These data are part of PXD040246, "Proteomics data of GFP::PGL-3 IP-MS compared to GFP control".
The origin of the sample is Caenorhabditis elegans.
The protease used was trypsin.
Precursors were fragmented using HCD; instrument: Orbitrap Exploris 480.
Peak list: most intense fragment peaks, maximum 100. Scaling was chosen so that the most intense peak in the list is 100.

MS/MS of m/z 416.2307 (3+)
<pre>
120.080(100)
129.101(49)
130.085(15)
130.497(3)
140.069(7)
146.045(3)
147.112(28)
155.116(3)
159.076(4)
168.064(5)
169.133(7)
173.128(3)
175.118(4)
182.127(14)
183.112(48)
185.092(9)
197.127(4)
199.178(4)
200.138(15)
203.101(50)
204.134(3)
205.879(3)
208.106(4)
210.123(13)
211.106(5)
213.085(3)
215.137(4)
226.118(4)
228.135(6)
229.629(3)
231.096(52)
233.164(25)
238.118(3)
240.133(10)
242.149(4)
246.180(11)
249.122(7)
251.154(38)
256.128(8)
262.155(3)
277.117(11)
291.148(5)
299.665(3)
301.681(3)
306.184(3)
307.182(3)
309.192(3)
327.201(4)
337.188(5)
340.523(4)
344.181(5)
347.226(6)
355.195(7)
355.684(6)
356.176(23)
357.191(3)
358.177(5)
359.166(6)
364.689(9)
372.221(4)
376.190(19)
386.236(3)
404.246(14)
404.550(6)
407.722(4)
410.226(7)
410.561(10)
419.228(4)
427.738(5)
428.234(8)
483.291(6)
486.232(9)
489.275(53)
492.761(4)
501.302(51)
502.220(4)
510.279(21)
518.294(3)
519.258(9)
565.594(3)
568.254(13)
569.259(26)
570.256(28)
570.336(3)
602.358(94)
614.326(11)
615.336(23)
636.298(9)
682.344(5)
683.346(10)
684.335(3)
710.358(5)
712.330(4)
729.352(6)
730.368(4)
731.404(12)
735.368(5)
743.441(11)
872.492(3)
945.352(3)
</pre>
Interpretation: QVFEKNPGTVK
P(correct): 0.99
Alternative assignments: none close
Modified residues: none | Calculated monoisotopic mass: 1245.6717 Da | Explained intensity: 43% | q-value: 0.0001 | Order not fixed by the main ion series: Q1-V2
Peak assignments: 120.080 -> immonium F; 129.101 -> y(1)-H2O; 130.085 -> y(1)-NH3; 147.112 -> y(1); 200.138 -> a(2); 210.123 -> b(2)-H2O; 211.106 -> b(2)-NH3; 228.135 -> b(2); 238.118 -> int PGT-H2O; 242.149 -> y(5)-H2O^2; 246.180 -> y(2); 251.154 -> y(5)^2; 256.128 -> int PGT; 299.665 -> y(6)-NH3^2; 340.523 -> y(9)^3; 347.226 -> y(3); 355.195 -> int PGTV; 357.191 -> b(3)-H2O; 358.177 -> b(3)-NH3; 364.689 -> b(6)-H2O^2; 372.221 -> y(7)^2; 386.236 -> y(4)-H2O; 404.246 -> y(4); 410.226 -> parent-H2O^3; 410.561 -> parent-NH3^3; 427.738 -> y(8)-H2O^2; 428.234 -> y(8)-NH3^2; 483.291 -> y(5)-H2O; 486.232 -> b(4)-H2O; 501.302 -> y(5); 510.279 -> y(9)^2; 614.326 -> b(5)-H2O; 615.336 -> y(6); 729.352 -> b(6)-NH3; 743.441 -> y(7); 872.492 -> y(8)